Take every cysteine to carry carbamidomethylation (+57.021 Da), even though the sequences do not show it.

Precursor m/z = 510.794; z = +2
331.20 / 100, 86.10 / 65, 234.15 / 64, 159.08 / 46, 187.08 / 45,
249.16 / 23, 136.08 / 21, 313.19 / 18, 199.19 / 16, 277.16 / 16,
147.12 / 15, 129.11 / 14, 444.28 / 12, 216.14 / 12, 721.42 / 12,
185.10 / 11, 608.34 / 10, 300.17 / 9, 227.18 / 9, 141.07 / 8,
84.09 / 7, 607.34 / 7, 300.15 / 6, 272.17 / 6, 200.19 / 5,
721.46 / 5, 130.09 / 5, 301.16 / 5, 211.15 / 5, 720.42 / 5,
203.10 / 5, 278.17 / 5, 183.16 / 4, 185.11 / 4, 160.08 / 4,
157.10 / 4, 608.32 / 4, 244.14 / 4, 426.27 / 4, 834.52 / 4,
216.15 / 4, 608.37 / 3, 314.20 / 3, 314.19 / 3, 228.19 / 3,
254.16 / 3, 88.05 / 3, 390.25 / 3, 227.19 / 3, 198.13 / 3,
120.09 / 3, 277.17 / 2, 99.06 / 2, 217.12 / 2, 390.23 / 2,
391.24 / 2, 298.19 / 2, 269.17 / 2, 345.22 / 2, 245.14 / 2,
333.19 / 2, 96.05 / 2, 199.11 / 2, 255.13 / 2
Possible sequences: {"DALIYLPSK with an M+1 precursor": "90%", "EGLNLFISK": "5%"}
Formula: C48H78N10O14
Share of listed intensity explained: 64%
Backbone bonds with an ion: 7 of 8
Measured neutral mass: 1019.573 Da (M+1 peak)
Order not fixed by the main ion series: D1-A2
Identified fragments for the leading candidate: 130.09 (y1-NH3), 147.12 (y1), 157.10 (PS-CO internal), 159.08 (a2), 160.08 (a2 iso1), 185.10 (PS internal), 187.08 (b2), 216.14 (y2-H2O), 217.12 (y2-NH3), 227.18 (LI internal), 234.15 (y2), 249.16 (IY-CO internal), 272.17 (a3), 277.16 (IY internal), 300.15 (b3), 313.19 (y3-H2O), 314.19 (y3-H2O iso1), 331.20 (y3), 426.27 (y4-H2O), 444.28 (y4), 607.34 (y5), 608.34 (y5 iso1), 720.42 (y6), 721.42 (y6 iso1)

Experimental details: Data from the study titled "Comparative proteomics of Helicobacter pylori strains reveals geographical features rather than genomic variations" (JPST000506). Experimental condition: organism: Helicobacter pylori. Protein digestion was performed with trypsin.